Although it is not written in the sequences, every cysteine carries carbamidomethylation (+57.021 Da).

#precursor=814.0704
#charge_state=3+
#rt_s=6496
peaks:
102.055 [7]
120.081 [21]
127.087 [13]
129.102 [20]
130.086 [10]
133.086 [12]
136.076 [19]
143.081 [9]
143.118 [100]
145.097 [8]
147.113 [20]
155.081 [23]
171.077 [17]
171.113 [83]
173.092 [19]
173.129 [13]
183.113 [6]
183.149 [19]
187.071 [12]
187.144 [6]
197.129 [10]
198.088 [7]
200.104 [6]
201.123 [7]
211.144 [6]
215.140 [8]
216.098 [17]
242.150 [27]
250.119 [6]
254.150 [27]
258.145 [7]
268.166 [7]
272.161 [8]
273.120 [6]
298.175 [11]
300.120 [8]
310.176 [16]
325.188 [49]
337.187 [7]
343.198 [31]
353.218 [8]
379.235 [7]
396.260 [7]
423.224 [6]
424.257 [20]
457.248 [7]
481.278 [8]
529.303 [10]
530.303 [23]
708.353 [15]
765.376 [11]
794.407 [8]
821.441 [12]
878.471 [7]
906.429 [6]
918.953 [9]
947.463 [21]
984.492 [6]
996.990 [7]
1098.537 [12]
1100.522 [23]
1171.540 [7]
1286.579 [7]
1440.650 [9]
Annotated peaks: no ion series assigned
Sequence: not identified
Neutral mass: 2439.189 Da

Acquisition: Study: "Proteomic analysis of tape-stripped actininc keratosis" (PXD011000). Sampled organism(s): Homo sapiens. Conditions of this sample: material: skin stratum corneum (tape strip); clinical group: actinic keratosis lesion. For digestion, trypsin was used. Measured on Q Exactive (HCD).